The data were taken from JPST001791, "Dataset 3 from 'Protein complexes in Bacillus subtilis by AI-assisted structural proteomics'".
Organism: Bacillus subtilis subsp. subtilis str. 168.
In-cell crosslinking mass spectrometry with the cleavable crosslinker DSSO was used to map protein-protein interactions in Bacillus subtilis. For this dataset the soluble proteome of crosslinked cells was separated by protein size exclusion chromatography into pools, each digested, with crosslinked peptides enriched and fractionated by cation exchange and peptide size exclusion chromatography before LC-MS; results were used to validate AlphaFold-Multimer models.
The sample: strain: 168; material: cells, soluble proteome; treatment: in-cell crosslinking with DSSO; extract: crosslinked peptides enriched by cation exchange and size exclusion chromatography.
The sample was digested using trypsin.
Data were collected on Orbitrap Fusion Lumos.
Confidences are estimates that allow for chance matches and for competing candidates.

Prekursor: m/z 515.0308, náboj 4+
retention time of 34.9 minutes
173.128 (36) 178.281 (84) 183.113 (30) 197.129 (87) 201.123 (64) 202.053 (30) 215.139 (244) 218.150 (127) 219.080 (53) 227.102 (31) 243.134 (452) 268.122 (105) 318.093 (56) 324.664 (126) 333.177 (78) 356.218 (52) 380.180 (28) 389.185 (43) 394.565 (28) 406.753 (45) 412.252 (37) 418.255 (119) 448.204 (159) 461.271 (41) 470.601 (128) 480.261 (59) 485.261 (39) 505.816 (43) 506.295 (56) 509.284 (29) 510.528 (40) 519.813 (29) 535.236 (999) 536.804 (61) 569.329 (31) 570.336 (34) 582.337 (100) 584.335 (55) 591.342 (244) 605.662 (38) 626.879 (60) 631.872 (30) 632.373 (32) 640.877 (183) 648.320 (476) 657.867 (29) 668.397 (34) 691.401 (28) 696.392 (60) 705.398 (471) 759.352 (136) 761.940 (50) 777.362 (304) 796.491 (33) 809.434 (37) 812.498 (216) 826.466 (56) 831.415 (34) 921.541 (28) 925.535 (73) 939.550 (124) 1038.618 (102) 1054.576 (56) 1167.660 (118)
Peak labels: 218.150: y2 +AK, 333.177: y3 +D, 448.204: y4 +D, 535.236: y5 +S, 268.122: y5^2+, 648.320: y6 +I, 324.664: y6^2+, 777.362: y7 +E, 389.185: y7^2+, 605.662: y16^3+, 243.134: b2 +IE, 356.218: b3 +I, 485.261: b4 +E, 591.342: b10^2+, 394.565: b10^3+, 640.877: b11^2+ +V, 705.398: b12^2+ +E, 470.601: b12^3+, 761.940: b13^2+ +I, 201.123: y2-NH3, 759.352: y7-H2O, 380.180: y7-H2O^2+, 582.337: b10-H2O^2+, 631.872: b11-H2O^2+, 696.392: b12-H2O^2+, 215.139: a2, 510.528: precursor-H2O^4+, 318.093: internal SDD, 569.329: internal PKIET, 668.397: internal PKIETV, 632.373: b11-H2O^2+ 13C
Top candidate: IEIEKPKIETVEISDDAK (99%)
Chemical formula: C90H153N21O33 | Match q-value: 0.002 | Protein's organism: Bacillus subtilis